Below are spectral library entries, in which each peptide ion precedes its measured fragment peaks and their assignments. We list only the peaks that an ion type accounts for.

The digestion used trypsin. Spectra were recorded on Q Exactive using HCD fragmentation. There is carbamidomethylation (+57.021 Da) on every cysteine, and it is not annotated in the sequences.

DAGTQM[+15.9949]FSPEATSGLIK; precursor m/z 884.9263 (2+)
129.102 ... 6 "y1-H2O"
130.086 ... 5 "y1-NH3"
147.113 ... 13 "y1"
159.076 ... 15 "a2"
187.071 ... 18 "b2"
212.103 ... 7 "int. TQ-H2O"
227.103 ... 5 "int. PE"
230.114 ... 10 "int. TQ"
244.093 ... 17 "b3"
258.145 ... 3 "int. SGL"
260.197 ... 14 "y2"
267.117 ... 3 "int. M[+15.9949]F-CO"
269.125 ... 8 "int. GTQ-H2O"
276.101 ... 10 "int. QM[+15.9949]"
287.135 ... 6 "int. GTQ"
295.111 ... 5 "int. M[+15.9949]F"
298.140 ... 7 "int. PEA"
317.145 ... 3 "a4"
327.130 ... 18 "b4-H2O"
345.141 ... 14 "b4"
373.281 ... 3 "y3"
377.149 ... 2 "int. TQM[+15.9949]"
382.143 ... 4 "int. M[+15.9949]FS"
399.187 ... 4 "int. PEAT"
430.303 ... 11 "y4"
434.170 ... 4 "int. GTQM[+15.9949]"
455.189 ... 14 "b5-H2O"
458.260 ... 3 "y9++"
473.199 ... 7 "b5"
486.220 ... 2 "int. PEATS"
517.335 ... 17 "y5"
556.237 ... 6 "b6-CH4SO"
602.224 ... 8 "b6-H2O"
618.382 ... 16 "y6"
620.232 ... 7 "b6"
689.419 ... 18 "y7"
703.308 ... 3 "b7-CH4SO"
703.853 ... 11 "y13-H2O++"
749.292 ... 5 "b7-H2O"
767.304 ... 3 "b7"
782.889 ... 4 "y15-H2O++"
783.388 ... 5 "y15-H2O++ isotope"
790.336 ... 5 "b8-CH4SO"
818.460 ... 3 "y8"
836.325 ... 3 "b8-H2O"
852.929 ... 4 "parent-CH4SO++"
854.336 ... 3 "b8"
897.507 ... 3 "y9-H2O"
915.515 ... 100 "y9"
984.537 ... 4 "y10-H2O"
1002.547 ... 70 "y10"
1131.612 ... 3 "y11-H2O"
1149.616 ... 48 "y11"
1232.653 ... 20 "y12-CH4SO"
1296.651 ... 25 "y12"
1360.708 ... 3 "y13-CH4SO"
1407.686 ... 5 "y13-NH3"
1424.705 ... 4 "y13"
Posterior probability: 99%

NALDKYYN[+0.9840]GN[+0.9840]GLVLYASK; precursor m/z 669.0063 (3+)
143.118 ... 30 "int. GL-CO"
145.061 ... 7 "int. N[+0.9840]G-CO"
147.113 ... 26 "y1"
157.134 ... 19 "int. AL-CO"
158.092 ... 100 "a2"
171.113 ... 19 "int. GL"
173.056 ... 7 "int. N[+0.9840]G"
185.128 ... 9 "int. AL"
185.165 ... 19 "int. LV-CO"
186.087 ... 60 "b2"
201.123 ... 11 "int. LD-CO"
213.160 ... 12 "int. LV"
216.134 ... 13 "y2-H2O"
229.119 ... 7 "int. LD"
234.145 ... 37 "y2"
244.129 ... 24 "int. DK"
249.160 ... 9 "int. LY-CO"
277.155 ... 8 "int. LY"
282.145 ... 10 "b3-NH3"
286.140 ... 11 "int. N[+0.9840]GL"
299.172 ... 22 "b3"
305.182 ... 33 "y3"
357.213 ... 11 "int. LDK"
407.193 ... 14 "int. DKY"
468.246 ... 56 "y4"
520.278 ... 18 "int. LDKY"
581.330 ... 67 "y5"
680.398 ... 50 "y6"
793.480 ... 12 "y7"
796.405 ... 12 "y14++"
850.504 ... 25 "y8"
910.459 ... 16 "y16++"
965.532 ... 15 "y9"
1022.555 ... 25 "y10"
1137.579 ... 41 "y11"
1300.645 ... 29 "y12"
1463.704 ... 12 "y13"
1464.715 ... 12 "y13 isotope"
Posterior probability: 99%

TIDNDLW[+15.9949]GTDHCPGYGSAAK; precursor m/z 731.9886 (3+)
187.144 ... 100 "a2"
201.123 ... 4 "y2-NH3"
215.139 ... 14 "b2"
218.150 ... 7 "y2"
229.118 ... 2 "int. ID"
230.077 ... 5 "int. DN"
289.186 ... 3 "y3"
330.166 ... 4 "b3"
343.161 ... 2 "int. IDN"
345.104 ... 18 "int. DND"
376.219 ... 3 "y4"
433.240 ... 6 "y5"
458.190 ... 2 "int. IDND"
524.238 ... 1 "y10++"
541.225 ... 2 "b5-H2O"
559.237 ... 3 "b5"
596.302 ... 2 "y6"
653.325 ... 2 "y7"
660.784 ... 2 "y13++"
661.286 ... 2 "y13++ isotope"
750.377 ... 18 "y8"
752.817 ... 14 "y14-H2O++"
753.317 ... 16 "y14-H2O++ isotope"
761.819 ... 1 "y14++"
762.321 ... 2 "b13-H2O++"
809.360 ... 2 "y15-H2O++"
818.366 ... 2 "y15++"
818.863 ... 3 "y15++ isotope"
875.877 ... 2 "y16++"
910.410 ... 5 "y9"
923.896 ... 1 "y17-H2O++"
932.901 ... 1 "y17++"
933.395 ... 3 "y17++ isotope"
981.413 ... 2 "y18-H2O++"
981.905 ... 5 "y18-NH3++"
990.413 ... 6 "y18++"
990.915 ... 9 "y18++ isotope"
1047.467 ... 4 "y10"
1263.539 ... 2 "y12"
1320.562 ... 4 "y13"
1504.631 ... 2 "y14-H2O"
1505.637 ... 3 "y14-H2O isotope"
1522.637 ... 2 "y14"
Posterior probability: 90%

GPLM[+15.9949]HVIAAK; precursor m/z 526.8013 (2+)
84.081 ... 32 "imm. K-NH3"
86.097 ... 100 "imm. L/I"
101.108 ... 2 "imm. K"
110.072 ... 8 "imm. H"
127.087 ... 23 "a2"
129.102 ... 47 "y1-H2O"
130.086 ... 18 "y1-NH3"
147.113 ... 33 "y1"
155.081 ... 22 "b2"
200.139 ... 5 "y2-H2O"
201.123 ... 7 "y2-NH3"
218.150 ... 11 "y2"
240.170 ... 3 "a3"
268.165 ... 6 "b3"
289.187 ... 11 "y3"
402.270 ... 5 "y4"
466.289 ... 3 "y9-CH4SO++"
494.801 ... 10 "parent-CH4SO++"
498.288 ... 4 "y9++"
501.339 ... 3 "y5"
552.259 ... 2 "b5"
638.399 ... 5 "y6"
721.438 ... 5 "y7-CH4SO"
764.409 ... 2 "b7"
785.433 ... 3 "y7"
834.517 ... 3 "y8-CH4SO"
835.444 ... 2 "b8"
881.482 ... 4 "y8-NH3"
Posterior probability: 99%

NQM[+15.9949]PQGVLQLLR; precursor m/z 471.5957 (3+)
101.071 ... 20 "imm. Q"
158.092 ... 4 "y1-NH3"
175.119 ... 59 "y1"
226.082 ... 9 "b2-NH3"
243.109 ... 41 "b2"
271.176 ... 12 "y2-NH3"
283.140 ... 4 "int. PQG"
288.203 ... 24 "y2"
326.146 ... 4 "b3-CH4SO"
341.218 ... 65 "int. VLQ"
355.234 ... 7 "int. LQL"
372.134 ... 4 "b3-H2O"
373.116 ... 4 "b3-NH3"
382.209 ... 7 "int. PQGV"
384.260 ... 10 "y3-NH3"
390.144 ... 48 "b3"
401.287 ... 52 "y3"
511.335 ... 9 "y4-H2O"
512.319 ... 24 "y9++"
529.346 ... 86 "y4"
608.277 ... 10 "b6-CH4SO"
615.255 ... 4 "b5"
642.430 ... 100 "y5"
655.248 ... 4 "b6-NH3"
672.277 ... 32 "b6"
707.346 ... 4 "b7-CH4SO"
741.499 ... 5 "y6"
754.318 ... 7 "b7-NH3"
771.342 ... 13 "b7"
798.519 ... 26 "y7"
Posterior probability: 99%